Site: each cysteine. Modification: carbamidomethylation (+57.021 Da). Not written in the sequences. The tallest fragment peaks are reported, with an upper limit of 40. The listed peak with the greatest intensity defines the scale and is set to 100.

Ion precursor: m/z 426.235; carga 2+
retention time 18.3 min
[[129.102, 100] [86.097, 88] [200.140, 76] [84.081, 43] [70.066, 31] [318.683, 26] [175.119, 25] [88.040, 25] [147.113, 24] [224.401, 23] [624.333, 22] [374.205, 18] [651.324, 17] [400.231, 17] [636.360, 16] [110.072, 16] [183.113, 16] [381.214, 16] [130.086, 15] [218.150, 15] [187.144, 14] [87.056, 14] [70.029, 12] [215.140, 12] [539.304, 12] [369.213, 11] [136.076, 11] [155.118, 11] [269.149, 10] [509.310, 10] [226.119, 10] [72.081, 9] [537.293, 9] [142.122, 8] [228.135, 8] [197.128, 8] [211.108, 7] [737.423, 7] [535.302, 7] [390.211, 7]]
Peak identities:
147.11 → y1
218.15 → y2
381.21 → y3
509.31 → y4
624.33 → y5
737.42 → y6
369.21 → y6(2+)
228.14 → b2
129.10 → y1-18
130.09 → y1-17
211.11 → b2-17
87.06 → a1
200.14 → a2
84.08 → imm. K-17
86.10 → imm. L/I
88.04 → imm. D
136.08 → imm. Y
Candidate peptides:
1. NLDKYAK (prob. 0.99)
Formula: C38H62N10O12 | Monoisotopic mass: 850.4549 Da | Backbone bonds with an ion: 6 of 6 | Observed mass: 850.455 Da

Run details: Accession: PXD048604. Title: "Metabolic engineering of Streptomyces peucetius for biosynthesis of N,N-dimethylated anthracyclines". The biological source of the sample is Streptomyces peucetius subsp. caesius. Proteins were subjected to digestion with trypsin. Tandem mass spectra were obtained on Q Exactive HF by means of HCD fragmentation.